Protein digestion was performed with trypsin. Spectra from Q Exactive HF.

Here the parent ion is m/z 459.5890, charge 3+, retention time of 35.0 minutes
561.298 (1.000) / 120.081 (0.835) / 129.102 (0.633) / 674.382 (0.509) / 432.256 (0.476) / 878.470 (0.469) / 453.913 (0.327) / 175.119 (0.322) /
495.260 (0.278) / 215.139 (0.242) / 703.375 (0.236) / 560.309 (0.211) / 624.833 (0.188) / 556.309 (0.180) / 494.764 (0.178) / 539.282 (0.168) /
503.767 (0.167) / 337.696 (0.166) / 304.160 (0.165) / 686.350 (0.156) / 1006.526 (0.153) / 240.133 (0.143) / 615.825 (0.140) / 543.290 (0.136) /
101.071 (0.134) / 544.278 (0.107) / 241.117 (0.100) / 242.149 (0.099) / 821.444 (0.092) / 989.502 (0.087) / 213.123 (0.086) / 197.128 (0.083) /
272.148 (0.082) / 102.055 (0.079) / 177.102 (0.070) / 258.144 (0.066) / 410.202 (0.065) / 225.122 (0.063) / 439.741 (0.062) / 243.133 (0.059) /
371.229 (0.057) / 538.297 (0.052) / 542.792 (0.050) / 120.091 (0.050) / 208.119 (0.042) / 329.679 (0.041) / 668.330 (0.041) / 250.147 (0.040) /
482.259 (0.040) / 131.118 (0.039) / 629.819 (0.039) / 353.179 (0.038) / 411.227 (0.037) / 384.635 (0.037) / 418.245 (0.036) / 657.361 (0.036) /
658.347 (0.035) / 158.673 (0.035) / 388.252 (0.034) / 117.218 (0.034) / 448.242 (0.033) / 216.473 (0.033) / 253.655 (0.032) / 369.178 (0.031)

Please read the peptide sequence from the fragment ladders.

The neutral mass calculated from the precursor m/z 459.5890 and charge 3+ is 1375.745 Da.

Start at 19.018 (water plus a proton) and follow the y series from the C-terminus:
y1 175.119: +156.101 = R
y2 304.160: +129.041 = E
y3 432.256: +128.096 = K
y4 561.298: +129.042 = E
y5 674.382: +113.084 = L/I
y6 821.444: +147.062 = F
y7 878.470: +57.026 = G
y8 1006.526: +128.056 = Q
Between the last y ion and the whole peptide (MH+): 370.23 = an open gap

Beginning at a proton (1.007), read the b ions from the N-terminus:
b2 258.144: +257.137 = maybe E + K, or R + T; order not shown
b3 371.229: +113.085 = L/I
b5 556.309: +185.080 = maybe A + N, or G + Q; order not shown
b6 703.375: +147.066 = F

Putting the steps together: {257.137}LQGFLEKER. This is not a full sequence. L is written for L/I.

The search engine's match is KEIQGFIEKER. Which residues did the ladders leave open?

Gap 257.137 -> KE (257.138)
Calculated mass 1375.746 Da; observed 1375.745 Da.

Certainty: near certain, 99%
Fragment assignments:
175.12  y1
304.16  y2
432.26  y3
561.30  y4
674.38  y5
337.70  y5^2
821.44  y6
411.23  y6^2
878.47  y7
439.74  y7^2
1006.53  y8
503.77  y8^2
560.31  y9^2
624.83  y10^2
258.14  b2
371.23  b3
250.15  b4^2
556.31  b5
703.38  b6
208.12  y3-NH3^2
543.29  y4-H2O
544.28  y4-NH3
272.15  y4-H2O^2
657.36  y5-NH3
989.50  y8-NH3
494.76  y8-H2O^2
495.26  y8-NH3^2
615.83  y10-H2O^2
240.13  b2-H2O
241.12  b2-NH3
482.26  b4-NH3
538.30  b5-H2O
539.28  b5-NH3
686.35  b6-NH3
453.91  prec-NH3^3
215.14  EI-CO internal
225.12  EI-H2O internal
242.15  IQ internal
243.13  EI internal
101.07  imm. Q
102.06  imm. E
120.08  imm. F